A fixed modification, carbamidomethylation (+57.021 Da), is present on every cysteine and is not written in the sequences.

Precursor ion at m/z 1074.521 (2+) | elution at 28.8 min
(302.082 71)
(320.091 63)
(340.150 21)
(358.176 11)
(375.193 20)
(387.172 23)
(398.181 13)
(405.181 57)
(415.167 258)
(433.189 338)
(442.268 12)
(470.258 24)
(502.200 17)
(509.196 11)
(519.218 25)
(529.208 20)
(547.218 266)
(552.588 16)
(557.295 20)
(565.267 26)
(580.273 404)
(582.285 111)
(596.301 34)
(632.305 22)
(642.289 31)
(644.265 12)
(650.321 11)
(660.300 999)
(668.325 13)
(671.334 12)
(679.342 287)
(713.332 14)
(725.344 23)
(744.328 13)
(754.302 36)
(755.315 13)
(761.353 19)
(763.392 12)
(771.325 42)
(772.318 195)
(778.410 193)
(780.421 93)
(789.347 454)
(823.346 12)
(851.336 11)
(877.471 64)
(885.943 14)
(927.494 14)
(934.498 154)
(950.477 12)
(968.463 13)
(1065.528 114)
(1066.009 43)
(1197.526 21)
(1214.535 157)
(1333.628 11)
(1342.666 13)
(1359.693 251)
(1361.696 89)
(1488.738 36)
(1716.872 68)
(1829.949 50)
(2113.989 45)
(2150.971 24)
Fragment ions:
  660.300 b6
  789.347 b7
  580.273 y5
  679.342 y6
  547.218 b5
  415.167 b4-H2O
  1359.693 y13
  772.318 b7-NH3
  778.410 y7
  1214.535 b11
  934.498 y9
  582.285 int PDNVGV
  302.082 b3-H2O
  877.471 y8
  320.091 b3
  1066.009 precursor-NH3 2+
  1488.738 y14
  596.301 b6-CH4SO
  642.289 b6-H2O
  470.258 int LNLE
  725.344 b7-CH4SO
  632.305 a6
  529.208 b5-H2O
  761.353 a7
  1342.666 y13-NH3
  358.176 y3-H2O
ID: [Formyl]-GM[Oxidation]SLNLEPDNVGVVVFGNDK 40%; other 60%

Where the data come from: This sample is of Mus musculus origin. Conditions of this sample: extract: BONCAT-labelled protein enrichment (DBCO beads). The digesting enzyme was trypsin. Measurements were performed with timsTOF Pro as the instrument.